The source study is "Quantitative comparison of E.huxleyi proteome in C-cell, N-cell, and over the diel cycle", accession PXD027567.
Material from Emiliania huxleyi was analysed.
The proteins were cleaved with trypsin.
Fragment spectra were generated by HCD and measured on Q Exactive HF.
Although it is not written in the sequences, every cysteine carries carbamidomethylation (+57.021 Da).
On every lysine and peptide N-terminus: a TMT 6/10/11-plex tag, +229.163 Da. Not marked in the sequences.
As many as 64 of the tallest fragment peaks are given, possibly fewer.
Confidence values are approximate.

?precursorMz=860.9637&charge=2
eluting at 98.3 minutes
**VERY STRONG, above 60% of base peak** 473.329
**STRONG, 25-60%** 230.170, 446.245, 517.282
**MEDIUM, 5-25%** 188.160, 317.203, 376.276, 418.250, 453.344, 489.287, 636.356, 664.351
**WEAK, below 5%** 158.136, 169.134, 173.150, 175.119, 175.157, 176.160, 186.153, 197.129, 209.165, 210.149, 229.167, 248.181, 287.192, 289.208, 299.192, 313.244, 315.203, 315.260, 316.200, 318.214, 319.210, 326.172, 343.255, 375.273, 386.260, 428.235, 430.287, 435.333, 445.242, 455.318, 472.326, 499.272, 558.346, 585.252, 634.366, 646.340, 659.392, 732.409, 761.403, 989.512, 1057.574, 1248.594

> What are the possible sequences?
#1 SEAFPVEGSDPK	99%

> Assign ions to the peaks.
internal PV-CO	169.134
internal PV	197.129
tag ion	230.170
a1	289.208
b1	317.203
internal PVE	326.172
y1	376.276
a2	418.250
b2-H2O	428.235
b2	446.245
y2-H2O	455.318
y2	473.329
a3	489.287
b3-H2O	499.272
b3	517.282
internal PVEGSD	585.252
a4	636.356
b4-H2O	646.340
b4	664.351
y5	732.409
b5	761.403
b7	989.512
y8	1057.574
b10	1248.594

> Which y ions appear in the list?
y1, y2, y5 and y8.

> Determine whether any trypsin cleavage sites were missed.
Zero missed sites.